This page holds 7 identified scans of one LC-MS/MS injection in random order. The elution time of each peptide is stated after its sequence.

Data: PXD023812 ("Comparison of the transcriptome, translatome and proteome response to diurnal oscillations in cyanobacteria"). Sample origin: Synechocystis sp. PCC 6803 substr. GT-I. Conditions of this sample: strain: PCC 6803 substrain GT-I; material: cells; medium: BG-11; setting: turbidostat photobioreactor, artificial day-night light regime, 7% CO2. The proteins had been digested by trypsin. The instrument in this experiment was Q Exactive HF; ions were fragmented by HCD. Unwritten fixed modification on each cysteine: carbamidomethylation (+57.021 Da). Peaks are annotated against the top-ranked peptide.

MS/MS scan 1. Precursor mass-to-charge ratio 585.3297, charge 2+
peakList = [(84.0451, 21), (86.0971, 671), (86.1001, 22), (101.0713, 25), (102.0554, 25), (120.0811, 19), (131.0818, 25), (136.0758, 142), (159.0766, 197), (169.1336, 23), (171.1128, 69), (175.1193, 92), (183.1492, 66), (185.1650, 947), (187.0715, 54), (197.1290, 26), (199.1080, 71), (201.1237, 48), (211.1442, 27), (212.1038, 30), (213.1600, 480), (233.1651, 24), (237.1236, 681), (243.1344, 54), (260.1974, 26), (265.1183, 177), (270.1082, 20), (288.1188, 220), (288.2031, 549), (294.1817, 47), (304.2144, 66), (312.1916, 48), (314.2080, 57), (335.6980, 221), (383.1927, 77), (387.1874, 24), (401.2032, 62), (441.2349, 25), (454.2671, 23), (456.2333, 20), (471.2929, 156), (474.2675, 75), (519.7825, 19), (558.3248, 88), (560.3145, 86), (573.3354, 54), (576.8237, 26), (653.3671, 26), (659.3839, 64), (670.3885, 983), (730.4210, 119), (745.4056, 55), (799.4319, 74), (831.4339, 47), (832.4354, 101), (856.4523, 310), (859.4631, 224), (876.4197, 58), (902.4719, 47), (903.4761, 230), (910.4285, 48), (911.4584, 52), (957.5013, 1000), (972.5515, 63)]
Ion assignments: 175.1193 -> y1 | 288.2031 -> y2 | 474.2675 -> y4 | 573.3354 -> y5 | 670.3885 -> y6 | 335.6980 -> y6²⁺ | 799.4319 -> y7 | 856.4523 -> y8 | 957.5013 -> y9 | 213.1600 -> b2 | 314.2080 -> b3 | 653.3671 -> y6-NH3 | 519.7825 -> y10-H2O²⁺ | 185.1650 -> a2 | 131.0818 -> internal-TG-CO | 159.0766 -> internal-TG | 169.1336 -> internal-PV-CO | 171.1128 -> internal-VA | 187.0715 -> internal-GE | 197.1290 -> internal-PV | 201.1237 -> internal-VT | 270.1082 -> internal-TGE-H2O | 288.1188 -> internal-TGE | 383.1927 -> internal-GEPV | 387.1874 -> internal-VTGE | 84.0451 -> imm(E-H2O) | 86.0971 -> imm(L/I) | 102.0554 -> imm(E)
Possible sequences:
1. LVTGEPVADLR	near certain
Another precursor seems to contribute: TYASWSPNIK, charge 2, m/z 583.80; its peaks: 260.1974 -> y2 | 265.1183 -> b2 | 471.2929 -> y4 | 558.3248 -> y5 | 831.4339 -> y7 | 902.4719 -> y8
Eluted at 36.2 min

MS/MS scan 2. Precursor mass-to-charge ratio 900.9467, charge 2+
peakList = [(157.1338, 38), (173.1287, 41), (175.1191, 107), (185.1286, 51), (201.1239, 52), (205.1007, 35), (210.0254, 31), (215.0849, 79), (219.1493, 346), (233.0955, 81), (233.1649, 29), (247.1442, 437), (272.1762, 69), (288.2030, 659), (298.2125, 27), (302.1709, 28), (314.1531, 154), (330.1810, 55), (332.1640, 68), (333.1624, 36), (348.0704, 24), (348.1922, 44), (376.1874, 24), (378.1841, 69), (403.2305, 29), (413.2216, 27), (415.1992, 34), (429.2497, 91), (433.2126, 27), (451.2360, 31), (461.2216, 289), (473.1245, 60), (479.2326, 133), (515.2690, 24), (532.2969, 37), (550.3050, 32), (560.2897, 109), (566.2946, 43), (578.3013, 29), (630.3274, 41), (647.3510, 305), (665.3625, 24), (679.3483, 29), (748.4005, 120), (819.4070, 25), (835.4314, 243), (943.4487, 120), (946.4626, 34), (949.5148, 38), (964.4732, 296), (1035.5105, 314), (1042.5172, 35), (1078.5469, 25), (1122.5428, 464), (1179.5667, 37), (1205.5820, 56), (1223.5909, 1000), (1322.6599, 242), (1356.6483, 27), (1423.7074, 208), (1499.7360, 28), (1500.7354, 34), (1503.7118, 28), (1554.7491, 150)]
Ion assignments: 175.1191 -> y1 | 288.2030 -> y2 | 403.2305 -> y3 | 647.3510 -> y5 | 748.4005 -> y6 | 835.4314 -> y7 | 964.4732 -> y8 | 1035.5105 -> y9 | 1122.5428 -> y10 | 1223.5909 -> y11 | 1322.6599 -> y12 | 1423.7074 -> y13 | 1554.7491 -> y14 | 247.1442 -> b2 | 378.1841 -> b3 | 479.2326 -> b4 | 578.3013 -> b5 | 679.3483 -> b6 | 630.3274 -> y5-NH3 | 946.4626 -> y8-H2O | 1205.5820 -> y11-H2O | 461.2216 -> b4-H2O | 560.2897 -> b5-H2O | 819.4070 -> b8-H2O | 219.1493 -> a2 | 451.2360 -> a4 | 550.3050 -> a5 | 173.1287 -> internal-TV-CO | 201.1239 -> internal-TV | 205.1007 -> internal-MT-CO | 215.0849 -> internal-MT-H2O | 233.0955 -> internal-MT | 302.1709 -> internal-TVT | 314.1531 -> internal-VMT-H2O | 332.1640 -> internal-VMT | 376.1874 -> internal-FDI | 433.2126 -> internal-MTVT
Possible sequences:
1. FVMTVTSAESTPFDIR	near certain
Eluted at 54.1 min

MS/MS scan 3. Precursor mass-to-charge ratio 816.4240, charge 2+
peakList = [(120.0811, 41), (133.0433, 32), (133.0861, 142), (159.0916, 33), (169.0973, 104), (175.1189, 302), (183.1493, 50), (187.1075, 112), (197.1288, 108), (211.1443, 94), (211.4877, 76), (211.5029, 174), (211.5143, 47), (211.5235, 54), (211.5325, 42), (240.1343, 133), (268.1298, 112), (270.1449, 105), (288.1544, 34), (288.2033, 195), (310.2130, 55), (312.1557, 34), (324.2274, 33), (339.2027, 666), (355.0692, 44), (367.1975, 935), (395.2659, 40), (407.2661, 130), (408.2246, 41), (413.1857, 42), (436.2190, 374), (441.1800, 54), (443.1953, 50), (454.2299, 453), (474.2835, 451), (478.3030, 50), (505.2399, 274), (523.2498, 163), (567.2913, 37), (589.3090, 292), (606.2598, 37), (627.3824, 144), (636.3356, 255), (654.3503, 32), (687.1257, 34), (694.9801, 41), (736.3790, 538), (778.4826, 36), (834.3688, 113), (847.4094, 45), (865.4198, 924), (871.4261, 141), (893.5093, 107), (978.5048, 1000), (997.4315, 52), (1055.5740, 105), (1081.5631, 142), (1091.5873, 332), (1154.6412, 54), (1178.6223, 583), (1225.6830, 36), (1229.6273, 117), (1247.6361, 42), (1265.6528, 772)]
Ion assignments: 175.1189 -> y1 | 288.2033 -> y2 | 474.2835 -> y3 | 589.3090 -> y4 | 736.3790 -> y5 | 865.4198 -> y6 | 978.5048 -> y7 | 1091.5873 -> y8 | 1178.6223 -> y9 | 1265.6528 -> y10 | 268.1298 -> b3 | 367.1975 -> b4 | 454.2299 -> b5 | 654.3503 -> b7 | 847.4094 -> y6-H2O | 1247.6361 -> y10-H2O | 436.2190 -> b5-H2O | 523.2498 -> b6-H2O | 636.3356 -> b7-H2O | 240.1343 -> a3 | 339.2027 -> a4 | 169.0973 -> internal-VS-H2O | 187.1075 -> internal-VS | 270.1449 -> internal-SSL-H2O | 288.1544 -> internal-SSL | 120.0811 -> imm(F) | 159.0916 -> imm(W)
Possible sequences:
1. (pyro)-QGVVSSLLEFDWLR	near certain
Eluted at 86.4 min

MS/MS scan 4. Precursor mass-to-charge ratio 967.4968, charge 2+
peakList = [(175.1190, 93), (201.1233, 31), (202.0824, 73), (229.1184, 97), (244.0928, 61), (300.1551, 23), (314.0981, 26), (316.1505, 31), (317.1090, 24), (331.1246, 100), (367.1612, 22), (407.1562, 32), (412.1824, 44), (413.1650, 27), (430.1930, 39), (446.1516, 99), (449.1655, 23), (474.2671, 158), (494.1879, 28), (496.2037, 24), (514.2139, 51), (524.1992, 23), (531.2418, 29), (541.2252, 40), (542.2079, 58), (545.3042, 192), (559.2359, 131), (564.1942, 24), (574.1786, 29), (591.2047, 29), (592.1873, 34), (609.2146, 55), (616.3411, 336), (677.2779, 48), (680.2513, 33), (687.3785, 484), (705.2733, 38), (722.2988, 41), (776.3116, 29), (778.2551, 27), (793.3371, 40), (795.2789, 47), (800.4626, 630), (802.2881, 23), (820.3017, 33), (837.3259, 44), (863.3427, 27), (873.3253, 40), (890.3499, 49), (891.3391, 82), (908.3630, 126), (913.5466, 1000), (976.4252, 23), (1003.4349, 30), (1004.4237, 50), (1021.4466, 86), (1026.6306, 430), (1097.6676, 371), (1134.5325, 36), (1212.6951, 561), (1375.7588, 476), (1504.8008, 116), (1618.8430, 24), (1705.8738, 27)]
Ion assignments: 175.1190 -> y1 | 474.2671 -> y4 | 545.3042 -> y5 | 616.3411 -> y6 | 687.3785 -> y7 | 800.4626 -> y8 | 913.5466 -> y9 | 1026.6306 -> y10 | 1097.6676 -> y11 | 1212.6951 -> y12 | 1375.7588 -> y13 | 1504.8008 -> y14 | 1618.8430 -> y15 | 1705.8738 -> y16 | 229.1184 -> b2 | 316.1505 -> b3 | 430.1930 -> b4 | 559.2359 -> b5 | 722.2988 -> b6 | 837.3259 -> b7 | 908.3630 -> b8 | 1021.4466 -> b9 | 1134.5325 -> b10 | 412.1824 -> b4-H2O | 413.1650 -> b4-NH3 | 541.2252 -> b5-H2O | 542.2079 -> b5-NH3 | 705.2733 -> b6-NH3 | 820.3017 -> b7-NH3 | 890.3499 -> b8-H2O | 891.3391 -> b8-NH3 | 1003.4349 -> b9-H2O | 1004.4237 -> b9-NH3 | 201.1233 -> a2 | 531.2418 -> a5 | 202.0824 -> internal-SN | 244.0928 -> internal-NE | 300.1551 -> internal-DAI | 317.1090 -> internal-DSN | 331.1246 -> internal-SNE | 407.1562 -> internal-NEY | 446.1516 -> internal-DSNE | 494.1879 -> internal-SNEY
Possible sequences:
1. LDSNEYDAIILAAAGLER	near certain
Eluted at 67.1 min

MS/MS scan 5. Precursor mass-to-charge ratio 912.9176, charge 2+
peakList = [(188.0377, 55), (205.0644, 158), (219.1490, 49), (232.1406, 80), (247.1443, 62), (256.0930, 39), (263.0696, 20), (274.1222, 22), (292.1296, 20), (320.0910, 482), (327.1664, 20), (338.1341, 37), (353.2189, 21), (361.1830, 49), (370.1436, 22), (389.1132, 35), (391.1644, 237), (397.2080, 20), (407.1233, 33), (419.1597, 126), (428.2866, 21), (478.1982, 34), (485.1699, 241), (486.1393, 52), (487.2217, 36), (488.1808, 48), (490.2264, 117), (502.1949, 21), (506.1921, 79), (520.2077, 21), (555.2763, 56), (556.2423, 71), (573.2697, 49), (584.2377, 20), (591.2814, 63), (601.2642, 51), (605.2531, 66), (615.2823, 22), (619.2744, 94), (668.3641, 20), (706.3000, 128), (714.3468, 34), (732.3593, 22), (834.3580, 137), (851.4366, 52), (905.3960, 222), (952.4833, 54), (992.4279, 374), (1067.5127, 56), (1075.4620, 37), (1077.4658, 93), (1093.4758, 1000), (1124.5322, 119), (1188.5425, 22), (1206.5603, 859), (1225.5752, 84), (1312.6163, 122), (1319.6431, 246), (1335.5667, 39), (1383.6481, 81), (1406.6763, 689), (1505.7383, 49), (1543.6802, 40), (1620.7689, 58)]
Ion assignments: 232.1406 -> y2 | 361.1830 -> y3 | 490.2264 -> y4 | 605.2531 -> y5 | 706.3000 -> y6 | 834.3580 -> y7 | 905.3960 -> y8 | 992.4279 -> y9 | 1093.4758 -> y10 | 1206.5603 -> y11 | 1319.6431 -> y12 | 1406.6763 -> y13 | 1505.7383 -> y14 | 1620.7689 -> y15 | 205.0644 -> b2 | 320.0910 -> b3 | 419.1597 -> b4 | 506.1921 -> b5 | 619.2744 -> b6 | 732.3593 -> b7 | 1075.4620 -> y10-H2O | 1188.5425 -> y11-H2O | 256.0930 -> b3-CH4SO | 488.1808 -> b5-H2O | 555.2763 -> b6-CH4SO | 601.2642 -> b6-H2O | 668.3641 -> b7-CH4SO | 714.3468 -> b7-H2O | 391.1644 -> a4 | 478.1982 -> a5 | 591.2814 -> a6 | 263.0696 -> internal-M(ox)D
Possible sequences:
1. GM(ox)DVSIITSAQTDEEGR	near certain
Eluted at 36.2 min

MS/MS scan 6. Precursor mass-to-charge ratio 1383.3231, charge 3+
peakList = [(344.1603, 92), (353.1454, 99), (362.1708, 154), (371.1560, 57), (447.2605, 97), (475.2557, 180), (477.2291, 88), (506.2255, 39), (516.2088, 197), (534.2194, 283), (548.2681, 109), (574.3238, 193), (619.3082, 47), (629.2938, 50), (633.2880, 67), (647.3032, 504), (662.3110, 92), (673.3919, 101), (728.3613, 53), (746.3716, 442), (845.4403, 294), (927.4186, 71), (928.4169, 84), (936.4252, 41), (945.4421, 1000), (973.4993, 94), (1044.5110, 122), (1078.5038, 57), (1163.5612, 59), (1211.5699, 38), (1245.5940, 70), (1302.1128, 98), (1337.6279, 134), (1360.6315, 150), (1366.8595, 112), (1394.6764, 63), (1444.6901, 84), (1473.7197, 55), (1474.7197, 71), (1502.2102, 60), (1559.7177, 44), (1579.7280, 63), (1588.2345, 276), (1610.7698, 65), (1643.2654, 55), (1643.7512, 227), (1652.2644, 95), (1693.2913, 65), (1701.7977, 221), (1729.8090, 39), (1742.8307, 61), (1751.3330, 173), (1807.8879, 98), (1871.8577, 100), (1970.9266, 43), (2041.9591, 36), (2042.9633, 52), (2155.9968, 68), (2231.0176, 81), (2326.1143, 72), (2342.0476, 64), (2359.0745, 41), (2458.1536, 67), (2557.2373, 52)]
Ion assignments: 477.2291 -> y4 | 548.2681 -> y5 | 662.3110 -> y6 | 945.4421 -> y8 | 1044.5110 -> y9 | 1360.6315 -> y12 | 1473.7197 -> y13 | 1610.7698 -> y14 | 1871.8577 -> y16 | 936.4252 -> y16²⁺ | 1970.9266 -> y17 | 2041.9591 -> y18 | 2155.9968 -> y19 | 1078.5038 -> y19²⁺ | 2326.1143 -> y21 | 1163.5612 -> y21²⁺ | 1302.1128 -> y23²⁺ | 1337.6279 -> y24²⁺ | 1444.6901 -> y26²⁺ | 1502.2102 -> y27²⁺ | 1559.7177 -> y28²⁺ | 1588.2345 -> y29²⁺ | 1652.2644 -> y30²⁺ | 1701.7977 -> y31²⁺ | 1751.3330 -> y32²⁺ | 1807.8879 -> y33²⁺ | 371.1560 -> b4 | 534.2194 -> b5 | 647.3032 -> b6 | 746.3716 -> b7 | 845.4403 -> b8 | 973.4993 -> b9 | 1474.7197 -> b14 | 1394.6764 -> b26²⁺ | 928.4169 -> y8-NH3 | 1579.7280 -> y29-NH3²⁺ | 1643.2654 -> y30-H2O²⁺ | 1643.7512 -> y30-NH3²⁺ | 1693.2913 -> y31-NH3²⁺ | 1742.8307 -> y32-NH3²⁺ | 353.1454 -> b4-H2O | 516.2088 -> b5-H2O | 629.2938 -> b6-H2O | 728.3613 -> b7-H2O | 506.2255 -> a5 | 619.3082 -> a6 | 344.1603 -> internal-PTY-H2O | 362.1708 -> internal-PTY | 475.2557 -> internal-PTYI | 574.3238 -> internal-PTYIV | 673.3919 -> internal-PTYIVV | 2042.9633 -> y18 iso1
Possible sequences:
1. GDPTYIVVQGDDTIANYGINAVCTHLGCVVPWNASENK	near certain
Eluted at 63.2 min

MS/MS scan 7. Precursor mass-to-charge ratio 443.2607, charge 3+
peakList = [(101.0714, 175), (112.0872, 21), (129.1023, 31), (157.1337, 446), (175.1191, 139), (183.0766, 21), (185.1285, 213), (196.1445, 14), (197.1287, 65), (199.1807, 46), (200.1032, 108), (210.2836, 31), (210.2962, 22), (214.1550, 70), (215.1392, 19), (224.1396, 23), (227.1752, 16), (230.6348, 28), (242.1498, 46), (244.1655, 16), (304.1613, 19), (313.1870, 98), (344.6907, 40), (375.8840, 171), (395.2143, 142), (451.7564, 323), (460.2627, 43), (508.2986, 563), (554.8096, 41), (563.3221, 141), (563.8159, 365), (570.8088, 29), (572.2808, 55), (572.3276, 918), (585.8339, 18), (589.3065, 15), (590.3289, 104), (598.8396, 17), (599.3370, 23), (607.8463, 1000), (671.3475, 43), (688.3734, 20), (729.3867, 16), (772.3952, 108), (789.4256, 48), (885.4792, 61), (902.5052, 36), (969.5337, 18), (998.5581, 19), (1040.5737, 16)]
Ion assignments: 175.1191 -> y1 | 304.1613 -> y2 | 460.2627 -> y3 | 230.6348 -> y3²⁺ | 589.3065 -> y4 | 688.3734 -> y5 | 344.6907 -> y5²⁺ | 789.4256 -> y6 | 395.2143 -> y6²⁺ | 902.5052 -> y7 | 451.7564 -> y7²⁺ | 508.2986 -> y8²⁺ | 572.3276 -> y9²⁺ | 607.8463 -> y10²⁺ | 185.1285 -> b2 | 313.1870 -> b3 | 572.2808 -> y4-NH3 | 671.3475 -> y5-NH3 | 772.3952 -> y6-NH3 | 885.4792 -> y7-NH3 | 998.5581 -> y8-NH3 | 563.3221 -> y9-H2O²⁺ | 563.8159 -> y9-NH3²⁺ | 598.8396 -> y10-H2O²⁺ | 599.3370 -> y10-NH3²⁺ | 157.1337 -> a2 | 197.1287 -> internal-LT-H2O | 199.1807 -> internal-LL-CO | 200.1032 -> internal-AQ | 214.1550 -> internal-QL-CO | 215.1392 -> internal-LT | 227.1752 -> internal-LL | 242.1498 -> internal-QL | 101.0714 -> imm(Q) | 112.0872 -> imm(R-NH3)
Possible sequences:
1. LAQLLTVERER	near certain
Eluted at 32.6 min